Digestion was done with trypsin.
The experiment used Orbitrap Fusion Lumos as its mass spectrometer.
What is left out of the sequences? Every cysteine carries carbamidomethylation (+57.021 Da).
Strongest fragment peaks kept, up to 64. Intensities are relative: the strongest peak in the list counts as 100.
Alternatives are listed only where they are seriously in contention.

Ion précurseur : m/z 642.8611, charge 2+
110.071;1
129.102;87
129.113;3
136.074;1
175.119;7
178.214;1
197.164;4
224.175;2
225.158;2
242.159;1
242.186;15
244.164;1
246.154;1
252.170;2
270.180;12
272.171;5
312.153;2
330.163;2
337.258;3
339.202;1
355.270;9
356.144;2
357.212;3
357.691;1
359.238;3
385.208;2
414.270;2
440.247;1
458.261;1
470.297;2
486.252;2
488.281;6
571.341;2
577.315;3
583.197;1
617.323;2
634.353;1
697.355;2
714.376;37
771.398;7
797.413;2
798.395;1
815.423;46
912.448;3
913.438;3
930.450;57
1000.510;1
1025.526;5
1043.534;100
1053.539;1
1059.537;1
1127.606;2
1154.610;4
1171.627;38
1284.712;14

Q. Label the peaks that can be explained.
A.
- y1 +R, 175.119
- y2 +A, 246.154
- y3 +I, 359.238
- y4 +E, 488.281
- y5 +E, 617.323
- y6 +P, 714.376
- y6^2, 357.691
- y7 +T, 815.423
- y8 +D, 930.450
- y9 +L, 1043.534
- y10 +K, 1171.627
- b2 +IK, 242.186
- b3 +L, 355.270
- b4 +D, 470.297
- b5 +T, 571.341
- y6-NH3, 697.355
- y7-H2O, 797.413
- y7-NH3, 798.395
- y8-H2O, 912.448
- y9-H2O, 1025.526
- y10-NH3, 1154.610
- y10-H2O^2, 577.315
- b2-H2O, 224.175
- b2-NH3, 225.158
- b3-H2O, 337.258
- precursor-NH3^2, 634.353
- precursor, 1284.712
- internal LDT-H2O, 312.153
- internal LDT, 330.163
- internal PEE, 356.144
- internal KLD, 357.212
- internal KLDT, 458.261
- imm. R, 129.113

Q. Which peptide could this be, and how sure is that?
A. IKLDTPEEIAR 99%